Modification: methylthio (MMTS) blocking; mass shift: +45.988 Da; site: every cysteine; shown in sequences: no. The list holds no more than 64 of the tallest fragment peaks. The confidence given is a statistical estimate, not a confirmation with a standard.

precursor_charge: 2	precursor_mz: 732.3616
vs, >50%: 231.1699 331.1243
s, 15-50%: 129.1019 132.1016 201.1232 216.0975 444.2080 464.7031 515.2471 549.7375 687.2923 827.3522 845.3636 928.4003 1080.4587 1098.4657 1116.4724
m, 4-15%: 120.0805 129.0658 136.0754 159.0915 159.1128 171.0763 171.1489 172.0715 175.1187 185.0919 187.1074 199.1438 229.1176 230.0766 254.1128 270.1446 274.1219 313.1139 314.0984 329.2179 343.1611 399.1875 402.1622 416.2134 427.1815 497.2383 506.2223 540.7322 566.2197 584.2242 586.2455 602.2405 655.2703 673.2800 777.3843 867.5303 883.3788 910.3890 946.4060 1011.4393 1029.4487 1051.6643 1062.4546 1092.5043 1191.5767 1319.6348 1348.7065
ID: TNDLAGDGTTTSVVL
P(correct): 99%
Competing matches: none
Chemical formula: C60H102N16O26
Theoretical neutral mass: 1462.7151 Da
Precursor error: -4.4 ppm
Share of listed intensity explained: 58%
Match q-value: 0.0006
From protein: RuBisCO large subunit-binding protein subunit beta, chloroplastic (AXG93_3040s1370, A0A176VZV5)
Species: Marchantia polymorpha
Neutral mass: 1462.709 Da
Peptide ends: one end was not made by the enzyme
Residues the ladder does not order: T1-N2, G6-D7, G8-T9, T11-V13
Matched peaks:
b3+	331.1243
y2+	231.1699
b2+	216.0975
internal-DL-CO	201.1232
b5+	515.2471
b4+	444.2080
y1+	132.1016
b9-H2O+	827.3522
b12-H2O+	1116.4724
b9+	845.3636
b7+	687.2923
b10-H2O+	928.4003
internal-DL	229.1176
internal-NDL	343.1611
b5-H2O+	497.2383
b10+	946.4060
b11-H2O+	1029.4487
internal-SV	187.1074
b3-NH3+	314.0984
b4-NH3+	427.1815
internal-SV-CO	159.1128
a4+	416.2134
internal-VV	199.1438
internal-VV-CO	171.1489
internal-ND	230.0766
b3-H2O+	313.1139
internal-AG	129.0658

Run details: The sample comes from Marchantia polymorpha. The digestion used trypsin. Instrument and fragmentation method: Orbitrap Exploris 480, HCD.